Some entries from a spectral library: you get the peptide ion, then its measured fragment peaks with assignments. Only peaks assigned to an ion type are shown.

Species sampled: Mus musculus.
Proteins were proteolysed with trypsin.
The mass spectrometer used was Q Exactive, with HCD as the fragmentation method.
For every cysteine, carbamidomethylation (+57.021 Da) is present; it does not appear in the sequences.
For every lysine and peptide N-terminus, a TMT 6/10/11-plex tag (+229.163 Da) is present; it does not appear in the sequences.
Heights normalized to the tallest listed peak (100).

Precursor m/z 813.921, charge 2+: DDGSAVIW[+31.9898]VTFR
- {112.087, 14.1} "R-NH3 immonium"
- {120.081, 38.0} "F immonium"
- {158.092, 27.3} "y(1)-NH3"
- {175.119, 87.8} "y(1)"
- {230.170, 76.5} "whole tag"
- {305.160, 17.6} "y(2)-NH3"
- {332.160, 21.6} "int(IW[+31.9898])"
- {345.197, 61.7} "b(1)"
- {460.224, 100.0} "b(2)"
- {517.247, 13.8} "b(3)"
- {576.282, 16.7} "a(4)"
- {604.277, 31.4} "b(4)"
- {647.319, 20.0} "a(5)"
- {657.302, 14.0} "b(5)-H2O"
- {675.314, 95.4} "b(5)"
- {723.345, 81.9} "y(5)-NH3"
- {774.382, 99.6} "b(6)"
- {887.466, 33.0} "b(7)"
- {1105.535, 19.8} "b(8)"
- {1167.614, 42.5} "y(10)"
- {1282.640, 16.7} "y(11)"
Reliability: 90%

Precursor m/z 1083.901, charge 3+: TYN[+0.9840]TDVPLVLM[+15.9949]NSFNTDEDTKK
- {183.149, 15.3} "int(PL-CO)"
- {211.144, 26.2} "int(PL)"
- {230.170, 59.3} "whole tag"
- {303.223, 8.0} "a(1)"
- {310.212, 16.2} "int(VPL)"
- {331.218, 20.8} "b(1)"
- {376.276, 23.5} "y(1)"
- {417.794, 38.4} "y(3)++"
- {466.283, 6.3} "a(2)"
- {494.281, 17.1} "b(2)"
- {539.829, 24.4} "y(5)++"
- {609.308, 100.0} "b(3)"
- {825.382, 55.2} "b(5)"
- {834.581, 16.8} "y(3)"
- {924.450, 49.3} "b(6)"
- {1134.586, 10.2} "b(8)"
- {1233.654, 8.7} "b(9)"
- {1294.725, 6.4} "y(7)"
Reliability: 99%